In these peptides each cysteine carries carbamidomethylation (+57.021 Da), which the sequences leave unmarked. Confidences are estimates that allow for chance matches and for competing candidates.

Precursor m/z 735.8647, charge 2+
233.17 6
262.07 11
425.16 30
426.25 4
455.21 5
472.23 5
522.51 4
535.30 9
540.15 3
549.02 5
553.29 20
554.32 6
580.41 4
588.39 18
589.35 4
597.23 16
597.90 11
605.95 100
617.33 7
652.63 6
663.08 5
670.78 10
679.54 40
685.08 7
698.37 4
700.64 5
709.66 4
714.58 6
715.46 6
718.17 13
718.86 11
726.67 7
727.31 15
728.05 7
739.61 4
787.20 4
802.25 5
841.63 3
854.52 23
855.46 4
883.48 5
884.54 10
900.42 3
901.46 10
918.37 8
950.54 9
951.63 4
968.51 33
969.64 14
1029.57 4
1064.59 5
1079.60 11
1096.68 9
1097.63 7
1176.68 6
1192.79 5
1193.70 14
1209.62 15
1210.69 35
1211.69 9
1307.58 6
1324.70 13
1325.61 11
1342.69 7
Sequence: LFNQNDSVKYDK
Confidence in the match: 99%
Mods: none
Bonds covered: 10 of 11
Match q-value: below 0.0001
Protein: 5-methyltetrahydropteroyltriglutamate--homocysteine methyltransferase (metE, A6QE38)
Residues: 357-368
Species: Staphylococcus aureus
Observed mass: 1469.715 Da
Residues the ladder does not order: S7-V8
What each peak is: 233.17 a2, 262.07 y2, 425.16 y3, 426.25 y3 iso1, 535.30 y4-H2O, 549.02 y9^2, 553.29 y4, 554.32 y4 iso1, 605.95 y10^2, 617.33 b5, 679.54 y11^2, 739.61 y6, 802.25 b7-NH3, 854.52 y7, 855.46 y7 iso1, 900.42 b8-H2O, 901.46 b8-NH3, 918.37 b8, 950.54 y8-H2O, 951.63 y8-H2O iso1, 968.51 y8, 969.64 y8 iso1, 1029.57 b9-NH3, 1079.60 y9-NH3, 1096.68 y9, 1097.63 y9 iso1, 1193.70 y10-NH3, 1209.62 b10, 1210.69 y10, 1211.69 y10 iso1, 1307.58 b11-NH3, 1324.70 b11, 1325.61 b11 iso1

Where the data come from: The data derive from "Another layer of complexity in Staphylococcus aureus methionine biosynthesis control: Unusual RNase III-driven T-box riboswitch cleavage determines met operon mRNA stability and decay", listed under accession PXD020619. Derived from Staphylococcus aureus subsp. aureus str. Newman. Protein digestion was performed with trypsin. Precursor fragmentation: CID. MS2 resolution: low (0.5 m/z tolerance).